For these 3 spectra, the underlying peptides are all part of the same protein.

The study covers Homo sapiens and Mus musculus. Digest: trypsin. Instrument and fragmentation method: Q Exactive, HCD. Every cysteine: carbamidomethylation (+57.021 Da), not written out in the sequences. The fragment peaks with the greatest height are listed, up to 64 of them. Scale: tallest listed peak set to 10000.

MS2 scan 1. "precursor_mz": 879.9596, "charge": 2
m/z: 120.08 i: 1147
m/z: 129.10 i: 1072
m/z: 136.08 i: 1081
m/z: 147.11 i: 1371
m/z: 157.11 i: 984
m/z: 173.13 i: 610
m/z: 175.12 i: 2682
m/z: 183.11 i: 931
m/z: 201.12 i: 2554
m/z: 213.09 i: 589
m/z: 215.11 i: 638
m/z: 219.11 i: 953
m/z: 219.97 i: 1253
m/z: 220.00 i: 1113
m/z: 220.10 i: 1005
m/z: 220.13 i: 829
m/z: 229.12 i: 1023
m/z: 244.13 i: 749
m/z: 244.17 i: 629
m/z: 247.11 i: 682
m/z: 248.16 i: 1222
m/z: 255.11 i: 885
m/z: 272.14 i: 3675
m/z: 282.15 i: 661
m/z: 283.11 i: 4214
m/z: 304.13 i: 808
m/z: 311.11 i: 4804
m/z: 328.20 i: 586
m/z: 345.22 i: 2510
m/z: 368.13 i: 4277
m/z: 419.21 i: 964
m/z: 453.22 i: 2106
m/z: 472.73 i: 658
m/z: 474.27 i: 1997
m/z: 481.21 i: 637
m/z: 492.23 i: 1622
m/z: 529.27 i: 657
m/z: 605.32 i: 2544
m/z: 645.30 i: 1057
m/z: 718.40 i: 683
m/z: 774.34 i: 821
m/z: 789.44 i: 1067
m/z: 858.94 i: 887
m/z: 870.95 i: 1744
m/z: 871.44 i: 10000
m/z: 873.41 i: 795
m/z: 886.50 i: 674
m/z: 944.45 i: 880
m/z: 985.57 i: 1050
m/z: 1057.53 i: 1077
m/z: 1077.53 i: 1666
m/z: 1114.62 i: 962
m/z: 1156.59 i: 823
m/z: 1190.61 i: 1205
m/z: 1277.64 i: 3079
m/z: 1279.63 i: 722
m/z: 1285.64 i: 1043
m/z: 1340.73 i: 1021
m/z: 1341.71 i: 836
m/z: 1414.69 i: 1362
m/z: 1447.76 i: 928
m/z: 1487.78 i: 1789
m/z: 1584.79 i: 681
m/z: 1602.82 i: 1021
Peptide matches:
1. RDFPEEVAIVEELGR - confident, 99%
Labelled peaks: 120.08 is immonium F, 157.11 is y1-H2O, 175.12 is y1, 201.12 is internal-EV-CO, 215.11 is y2-NH3, 229.12 is internal-EV, 255.11 is b2-NH3, 272.14 is b2, 328.20 is y3-NH3, 345.22 is y3, 419.21 is b3, 472.73 is b8 2+, 474.27 is y4, 529.27 is b9 2+, 645.30 is b5, 774.34 is b6, 870.95 is parent-H2O 2+, 871.44 is parent-NH3 2+, 873.41 is b7, 886.50 is y8, 944.45 is b8, 985.57 is y9, 1057.53 is b9, 1114.62 is y10, 1156.59 is b10, 1285.64 is b11, 1414.69 is b12, 1487.78 is y13, 1584.79 is b14, 1602.82 is y14

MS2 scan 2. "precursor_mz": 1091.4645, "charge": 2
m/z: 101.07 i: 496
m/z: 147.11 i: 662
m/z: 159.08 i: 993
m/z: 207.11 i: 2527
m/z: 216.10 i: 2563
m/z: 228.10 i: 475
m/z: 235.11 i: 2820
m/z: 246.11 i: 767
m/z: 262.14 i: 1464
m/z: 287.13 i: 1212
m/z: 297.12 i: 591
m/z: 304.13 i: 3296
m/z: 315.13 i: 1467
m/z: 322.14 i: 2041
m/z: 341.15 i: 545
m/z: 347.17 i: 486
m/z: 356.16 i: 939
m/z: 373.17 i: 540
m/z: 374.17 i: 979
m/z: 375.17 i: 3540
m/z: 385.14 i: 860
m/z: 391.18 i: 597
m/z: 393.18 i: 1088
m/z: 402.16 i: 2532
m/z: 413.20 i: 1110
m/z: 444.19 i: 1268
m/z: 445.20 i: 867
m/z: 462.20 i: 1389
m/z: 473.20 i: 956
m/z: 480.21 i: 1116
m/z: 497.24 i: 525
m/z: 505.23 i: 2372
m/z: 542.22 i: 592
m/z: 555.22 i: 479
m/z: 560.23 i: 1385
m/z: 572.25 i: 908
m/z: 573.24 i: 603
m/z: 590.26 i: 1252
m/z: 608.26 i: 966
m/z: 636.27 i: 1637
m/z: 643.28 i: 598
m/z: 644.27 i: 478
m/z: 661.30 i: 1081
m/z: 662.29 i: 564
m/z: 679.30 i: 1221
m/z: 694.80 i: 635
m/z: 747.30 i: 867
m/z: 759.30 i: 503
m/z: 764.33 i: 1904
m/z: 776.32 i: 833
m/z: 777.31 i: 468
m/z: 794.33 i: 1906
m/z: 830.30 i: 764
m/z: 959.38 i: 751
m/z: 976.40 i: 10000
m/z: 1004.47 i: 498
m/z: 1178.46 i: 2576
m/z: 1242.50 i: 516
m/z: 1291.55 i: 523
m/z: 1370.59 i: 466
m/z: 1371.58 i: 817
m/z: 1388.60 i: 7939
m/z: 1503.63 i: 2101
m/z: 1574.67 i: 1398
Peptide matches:
1. SFSASQADPLSDPDQMNEDK - confident, 99%
Labelled peaks: 101.07 is immonium Q, 147.11 is y1, 159.08 is internal-SA, 207.11 is a2, 216.10 is internal-SQ, 228.10 is internal-SAS-H2O, 235.11 is b2, 246.11 is internal-SAS, 262.14 is y2, 287.13 is internal-ASQ, 304.13 is b3-H2O, 315.13 is internal-QAD, 322.14 is b3, 341.15 is internal-PDQ, 373.17 is y3-H2O, 374.17 is internal-SASQ, 375.17 is b4-H2O, 391.18 is y3, 393.18 is b4, 402.16 is internal-SQAD, 413.20 is internal-DPLS, 462.20 is b5-H2O, 480.21 is b5, 505.23 is y4, 590.26 is b6-H2O, 608.26 is b6, 636.27 is y5, 661.30 is b7-H2O, 679.30 is b7, 694.80 is y12 2+, 747.30 is y6-NH3, 764.33 is y6, 776.32 is b8-H2O, 777.31 is b8-NH3, 794.33 is b8, 959.38 is y8-NH3, 976.40 is y8, 1004.47 is b10, 1178.46 is y10, 1291.55 is y11, 1370.59 is y12-H2O, 1371.58 is y12-NH3, 1388.60 is y12, 1503.63 is y13, 1574.67 is y14

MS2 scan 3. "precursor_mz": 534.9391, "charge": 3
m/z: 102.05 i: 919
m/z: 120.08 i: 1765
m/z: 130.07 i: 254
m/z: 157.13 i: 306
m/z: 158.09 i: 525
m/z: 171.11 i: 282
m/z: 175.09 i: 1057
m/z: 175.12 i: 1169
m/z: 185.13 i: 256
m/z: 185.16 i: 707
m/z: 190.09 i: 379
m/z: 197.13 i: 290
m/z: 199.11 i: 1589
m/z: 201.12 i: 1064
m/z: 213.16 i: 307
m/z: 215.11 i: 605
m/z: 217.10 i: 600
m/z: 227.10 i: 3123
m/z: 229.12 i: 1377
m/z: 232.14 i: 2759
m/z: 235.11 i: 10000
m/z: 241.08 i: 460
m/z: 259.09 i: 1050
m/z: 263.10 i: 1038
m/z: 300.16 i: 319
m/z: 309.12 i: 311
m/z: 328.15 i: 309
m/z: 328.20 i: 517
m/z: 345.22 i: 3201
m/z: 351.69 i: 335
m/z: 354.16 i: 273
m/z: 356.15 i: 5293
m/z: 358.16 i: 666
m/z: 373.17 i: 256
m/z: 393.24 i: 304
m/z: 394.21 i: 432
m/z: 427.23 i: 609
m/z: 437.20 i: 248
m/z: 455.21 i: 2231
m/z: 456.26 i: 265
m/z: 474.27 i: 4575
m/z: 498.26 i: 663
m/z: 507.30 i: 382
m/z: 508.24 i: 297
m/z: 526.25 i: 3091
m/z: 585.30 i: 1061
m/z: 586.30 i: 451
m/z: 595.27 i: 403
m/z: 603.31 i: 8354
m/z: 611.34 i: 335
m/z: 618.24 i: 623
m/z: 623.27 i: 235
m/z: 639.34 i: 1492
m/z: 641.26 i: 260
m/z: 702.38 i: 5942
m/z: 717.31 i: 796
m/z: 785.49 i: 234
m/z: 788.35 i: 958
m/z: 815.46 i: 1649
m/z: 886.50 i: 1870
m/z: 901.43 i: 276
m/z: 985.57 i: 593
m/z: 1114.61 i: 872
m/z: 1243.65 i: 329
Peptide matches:
1. DFPEEVAIVEELGR - confident, 99%
Labelled peaks: 102.05 is immonium E, 120.08 is immonium F, 157.13 is internal-AI-CO, 158.09 is y1-NH3, 171.11 is internal-VA, 175.12 is y1, 185.13 is internal-AI, 185.16 is internal-IV-CO, 199.11 is internal-PE-CO, 201.12 is internal-EV-CO, 213.16 is internal-IV, 215.11 is y2-NH3, 227.10 is internal-PE, 229.12 is internal-EV, 232.14 is y2, 235.11 is a2, 241.08 is internal-EE-H2O, 259.09 is internal-EE, 263.10 is b2, 300.16 is internal-EVA, 328.20 is y3-NH3, 345.22 is y3, 351.69 is y6 2+, 356.15 is internal-PEE, 358.16 is internal-EEV, 455.21 is internal-PEEV, 456.26 is y4-H2O, 474.27 is y4, 526.25 is internal-PEEVA, 585.30 is y5-H2O, 603.31 is y5, 618.24 is b5, 639.34 is internal-PEEVAI, 702.38 is y6, 717.31 is b6, 788.35 is b7, 815.46 is y7, 886.50 is y8, 901.43 is b8, 985.57 is y9, 1114.61 is y10, 1243.65 is y11

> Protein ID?
Pro-glucagon (GCG, P01275, Homo sapiens).

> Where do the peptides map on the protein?
SFSASQADPLSDPDQMNEDK (32-51), RDFPEEVAIVEELGR (130-144), DFPEEVAIVEELGR (131-144).

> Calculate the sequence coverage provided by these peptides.
Coverage = 35/180 residues = 19%.